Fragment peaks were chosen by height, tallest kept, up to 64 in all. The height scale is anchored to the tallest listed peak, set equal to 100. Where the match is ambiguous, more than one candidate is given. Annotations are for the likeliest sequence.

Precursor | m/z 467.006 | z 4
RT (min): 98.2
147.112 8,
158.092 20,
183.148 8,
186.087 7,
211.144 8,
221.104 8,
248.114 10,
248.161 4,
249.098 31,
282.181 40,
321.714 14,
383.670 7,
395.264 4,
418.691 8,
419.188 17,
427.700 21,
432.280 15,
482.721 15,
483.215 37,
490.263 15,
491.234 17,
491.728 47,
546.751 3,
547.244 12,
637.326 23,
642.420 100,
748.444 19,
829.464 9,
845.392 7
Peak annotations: 147.112 y1+ +K | 248.161 y2+ +T | 432.280 y4+ +AL | 642.420 y6+ +PL | 321.714 y6++ | 427.700 b8++ | 491.728 b9++ +Q | 248.114 b2-H2O+ | 249.098 b2-NH3+ | 383.670 b7-NH3++ | 418.691 b8-H2O++ | 419.188 b8-NH3++ | 482.721 b9-H2O++ | 483.215 b9-NH3++ | 546.751 b10-H2O++ | 547.244 b10-NH3++ | 183.148 int LP-CO | 211.144 int LP | 282.181 int PLA | 395.264 int LPLA
Assignment: QHPDHPAAQQLPLALTK (confidence 0.90)
Elemental formula: C83H133N25O24 | Explained intensity: 77% | Cleavages seen: 6 of 16 | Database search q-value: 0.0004 | Taxon: Pseudomonas putida | Observed mass: 1863.995 Da | Order not fixed by the main ion series: Q1-A8, Q10-L11, P12-L13, A14-L15

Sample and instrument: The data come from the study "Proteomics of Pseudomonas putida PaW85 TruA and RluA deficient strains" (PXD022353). Sample organism: Pseudomonas putida KT2440. Recorded for this sample: strain: PaW85 (KT2440 isogenic); material: whole cells; genotype: wild type; medium: M9 glucose + casamino acids; time: mid-log phase. The proteins had been digested by trypsin. The spectra were recorded on LTQ Orbitrap XL.